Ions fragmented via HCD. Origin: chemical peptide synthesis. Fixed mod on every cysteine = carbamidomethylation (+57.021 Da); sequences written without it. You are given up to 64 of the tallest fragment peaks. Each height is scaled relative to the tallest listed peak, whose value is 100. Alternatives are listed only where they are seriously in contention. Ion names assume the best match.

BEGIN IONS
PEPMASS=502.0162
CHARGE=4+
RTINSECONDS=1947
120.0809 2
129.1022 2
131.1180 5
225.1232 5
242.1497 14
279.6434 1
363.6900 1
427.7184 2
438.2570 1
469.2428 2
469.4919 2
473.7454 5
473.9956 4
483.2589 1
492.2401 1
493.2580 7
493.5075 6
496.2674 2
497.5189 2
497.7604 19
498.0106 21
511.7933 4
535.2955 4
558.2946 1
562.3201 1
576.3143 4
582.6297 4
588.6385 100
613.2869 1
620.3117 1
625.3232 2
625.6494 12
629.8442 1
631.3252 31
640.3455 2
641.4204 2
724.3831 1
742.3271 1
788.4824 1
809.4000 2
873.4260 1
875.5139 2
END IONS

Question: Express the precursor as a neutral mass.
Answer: Applying (m/z − 1.00728) × 4 yields 2004.036 Da.

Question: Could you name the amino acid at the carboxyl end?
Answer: It is lysine (K).

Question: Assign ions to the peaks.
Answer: 641.4204 = y6, 788.4824 = y7 +F, 875.5139 = y8 +S, 438.2570 = y8^2+, 511.7933 = y9^2+ +F, 576.3143 = y10^2+ +E, 640.3455 = y11^2+ +Q, 724.3831 = y13^2+ +PA, 483.2589 = y13^3+, 535.2955 = y14^3+ +R, 588.6385 = y15^3+ +C, 631.3252 = y16^3+ +Q, 473.7454 = y16^4+, 242.1497 = b2 +LQ, 279.6434 = b4^2+ +CR, 363.6900 = b6^2+ +PA, 427.7184 = b7^2+ +Q, 492.2401 = b8^2+ +E, 873.4260 = b15^2+, 582.6297 = b15^3+, 620.3117 = b16^3+ +L, 129.1022 = y1-H2O, 225.1232 = b2-NH3, 497.5189 = precursor-H2O^4+, 497.7604 = precursor-NH3^4+, 120.0809 = imm F, 473.9956 = y16^4+ isotope, 498.0106 = precursor-NH3^4+ isotope

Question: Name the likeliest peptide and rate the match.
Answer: LQCRPAQEFSFGPRALK, 99%